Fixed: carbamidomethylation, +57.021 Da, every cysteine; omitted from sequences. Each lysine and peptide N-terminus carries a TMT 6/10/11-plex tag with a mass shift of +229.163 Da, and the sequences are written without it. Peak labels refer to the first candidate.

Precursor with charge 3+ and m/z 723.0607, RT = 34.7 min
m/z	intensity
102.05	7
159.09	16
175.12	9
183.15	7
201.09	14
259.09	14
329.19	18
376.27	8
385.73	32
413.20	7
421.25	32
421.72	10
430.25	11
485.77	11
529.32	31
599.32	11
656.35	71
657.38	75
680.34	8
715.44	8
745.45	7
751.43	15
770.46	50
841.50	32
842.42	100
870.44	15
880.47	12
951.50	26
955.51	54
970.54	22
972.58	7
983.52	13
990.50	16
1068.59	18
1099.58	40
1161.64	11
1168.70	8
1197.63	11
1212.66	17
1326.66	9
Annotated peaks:
- 102.05: imm E
- 159.09: imm W
- 175.12: y1
- 201.09: int AE
- 259.09: int EE
- 413.20: y7-NH3^2
- 421.72: y7^2
- 430.25: b2
- 529.32: b3
- 599.32: y5
- 656.35: y6
- 657.38: b4
- 770.46: b5
- 841.50: b6
- 842.42: y7
- 955.51: y8
- 970.54: b7
- 1068.59: y9
- 1099.58: b8
- 1197.63: y10
- 1212.66: b9
Candidate sequences:
1) EAVQLAEELLWGSHSLR, 99%
Chemical formula: C94[13C]4H156N25[15N]O29; Calculated mass: 2166.1636 Da; Mass error: -1.5 ppm; Bond coverage: 12 of 16; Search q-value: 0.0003; Organism: Chaetomium thermophilum; Neutral mass: 2166.160 Da

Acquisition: Organism of origin: Thermochaetoides thermophila. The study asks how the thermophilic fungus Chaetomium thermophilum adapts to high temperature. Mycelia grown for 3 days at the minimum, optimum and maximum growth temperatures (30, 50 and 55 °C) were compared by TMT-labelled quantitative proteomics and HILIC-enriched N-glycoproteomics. The proteins had been digested by trypsin. Acquisition: HCD on Q Exactive Plus.